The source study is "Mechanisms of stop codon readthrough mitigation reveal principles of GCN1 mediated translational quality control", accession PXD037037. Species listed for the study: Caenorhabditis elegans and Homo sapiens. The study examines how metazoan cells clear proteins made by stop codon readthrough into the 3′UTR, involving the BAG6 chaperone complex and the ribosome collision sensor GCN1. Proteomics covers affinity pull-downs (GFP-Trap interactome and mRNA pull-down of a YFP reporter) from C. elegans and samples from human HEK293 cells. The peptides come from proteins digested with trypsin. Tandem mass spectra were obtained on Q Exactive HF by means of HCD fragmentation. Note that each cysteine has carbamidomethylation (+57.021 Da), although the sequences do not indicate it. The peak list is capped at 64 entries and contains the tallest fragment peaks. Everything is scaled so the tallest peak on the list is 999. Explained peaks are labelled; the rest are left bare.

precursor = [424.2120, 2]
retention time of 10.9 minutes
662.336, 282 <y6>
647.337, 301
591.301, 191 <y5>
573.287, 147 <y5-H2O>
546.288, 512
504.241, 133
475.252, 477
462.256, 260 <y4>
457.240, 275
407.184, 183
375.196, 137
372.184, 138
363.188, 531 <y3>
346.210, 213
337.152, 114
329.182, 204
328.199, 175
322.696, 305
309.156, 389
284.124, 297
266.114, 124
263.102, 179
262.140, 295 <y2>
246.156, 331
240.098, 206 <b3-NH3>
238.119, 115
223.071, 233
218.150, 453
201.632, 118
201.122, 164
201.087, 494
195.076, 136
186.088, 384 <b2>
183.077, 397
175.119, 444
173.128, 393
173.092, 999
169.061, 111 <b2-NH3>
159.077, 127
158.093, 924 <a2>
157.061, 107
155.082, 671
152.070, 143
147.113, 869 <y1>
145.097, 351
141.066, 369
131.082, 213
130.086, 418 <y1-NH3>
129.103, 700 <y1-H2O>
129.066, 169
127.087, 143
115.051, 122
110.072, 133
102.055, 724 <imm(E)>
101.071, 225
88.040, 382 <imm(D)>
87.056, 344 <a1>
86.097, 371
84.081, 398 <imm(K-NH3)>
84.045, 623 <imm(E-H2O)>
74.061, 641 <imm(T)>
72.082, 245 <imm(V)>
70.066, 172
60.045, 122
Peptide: NAAEVTDK (99%)
Chemical formula: C34H58N10O15; Precursor error: +1.3 ppm; Cleavages seen: 6 of 7; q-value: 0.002; Protein match: ADP-ribosylation factor 1-like 2 (arf-1, Q10943); Species: Caenorhabditis elegans; Measured neutral mass: 846.409 Da; Order not fixed by the main ion series: N1-A2